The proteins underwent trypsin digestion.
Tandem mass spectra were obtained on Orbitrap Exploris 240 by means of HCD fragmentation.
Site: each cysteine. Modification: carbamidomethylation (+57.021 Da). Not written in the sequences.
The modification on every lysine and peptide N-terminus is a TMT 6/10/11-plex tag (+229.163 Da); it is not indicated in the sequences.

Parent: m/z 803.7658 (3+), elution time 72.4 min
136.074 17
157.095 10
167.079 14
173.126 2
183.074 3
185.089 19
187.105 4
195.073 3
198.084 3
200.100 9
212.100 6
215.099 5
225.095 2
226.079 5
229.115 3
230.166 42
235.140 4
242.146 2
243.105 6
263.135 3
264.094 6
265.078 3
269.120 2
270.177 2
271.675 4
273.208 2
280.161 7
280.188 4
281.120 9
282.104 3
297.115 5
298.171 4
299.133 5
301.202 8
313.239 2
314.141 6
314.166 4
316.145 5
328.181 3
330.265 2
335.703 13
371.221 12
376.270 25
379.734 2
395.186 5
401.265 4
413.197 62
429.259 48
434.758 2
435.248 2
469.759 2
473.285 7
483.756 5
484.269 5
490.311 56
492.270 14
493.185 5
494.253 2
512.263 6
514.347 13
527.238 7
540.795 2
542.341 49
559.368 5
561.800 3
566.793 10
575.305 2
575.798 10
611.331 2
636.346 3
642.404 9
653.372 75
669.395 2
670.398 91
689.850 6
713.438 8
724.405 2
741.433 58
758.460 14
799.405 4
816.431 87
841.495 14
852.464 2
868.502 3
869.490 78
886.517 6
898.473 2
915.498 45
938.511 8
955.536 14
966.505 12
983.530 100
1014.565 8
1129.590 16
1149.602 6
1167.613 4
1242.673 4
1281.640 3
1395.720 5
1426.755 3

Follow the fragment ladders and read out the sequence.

A precursor at m/z 803.7658 with charge 3+ means a neutral mass of 2408.276 Da.

y ladder from the C-terminus, baseline water + proton = 19.018:
y1 376.270: +357.252 = K(+229.16)
y2 490.311: +114.041 = N
y3 653.372: +163.061 = Y
y4 816.431: +163.059 = Y
y5 915.498: +99.067 = V
y6 1014.565: +99.067 = V
y7 1129.590: +115.025 = D
y8 1242.673: +113.083 = L/I
y10 1426.755: +184.082 = a gap consistent with P + S
Remaining mass between the last y ion and MH+: 982.53 = a gap, left open

The b-ion series, read from the N-terminus, with a start of 1.007 (one proton):
b1 301.202: +300.195 = A with the terminal +229.16
b2 429.259: +128.057 = Q
b3 542.341: +113.082 = L/I
b4 670.398: +128.057 = Q
b5 741.433: +71.035 = A
b6 869.490: +128.057 = Q
b7 983.530: +114.040 = N
b9 1167.613: +184.083 = a gap consistent with P + S
b11 1395.720: +228.107 = a gap consistent with D + L/I, or E + V, or M + P

So far the sequence reads AQLQAQN{184.083}LDVVYYNK, with masses in place of the unread parts. Mass does not tell L from I, so L stands for either.

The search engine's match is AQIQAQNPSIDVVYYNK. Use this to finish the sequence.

PS weighs 184.085, for the gap of 184.083.
The whole peptide comes to 2408.311 Da, against 2408.276 measured.

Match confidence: 0.99
Identified fragments: 136.074 immonium Y, 157.095 int PS-CO, 167.079 int PS-H2O, 185.089 int PS, 187.105 int DV-CO, 200.100 int QA, 212.100 int NP, 215.099 int DV, 229.115 int ID, 230.166 intact tag, 235.140 int VY-CO, 242.146 int QI, 243.105 int QN, 263.135 int VY, 273.208 a1+, 280.161 int PSI-H2O, 298.171 int PSI, 301.202 b1+, 314.141 int AQN, 314.166 int DVV, 316.145 int SID, 328.181 int IDV, 376.270 y1+, 401.265 a2+, 413.197 int PSID, 429.259 b2+, 473.285 y2-NH3+, 490.311 y2+, 512.263 int PSIDV, 514.347 a3+, 542.341 b3+, 611.331 int PSIDVV, 636.346 y3-NH3+, 642.404 a4+, 653.372 y3+, 670.398 b4+, 713.438 a5+, 724.405 b5-NH3+, 741.433 b5+, 799.405 y4-NH3+, 816.431 y4+, 841.495 a6+, 852.464 b6-NH3+, 869.490 b6+, 898.473 y5-NH3+, 915.498 y5+, 955.536 a7+, 966.505 b7-NH3+, 983.530 b7+, 1014.565 y6+, 1129.590 y7+, 1149.602 b9-H2O+, 1167.613 b9+, 1242.673 y8+, 1395.720 b11+, 1426.755 y10+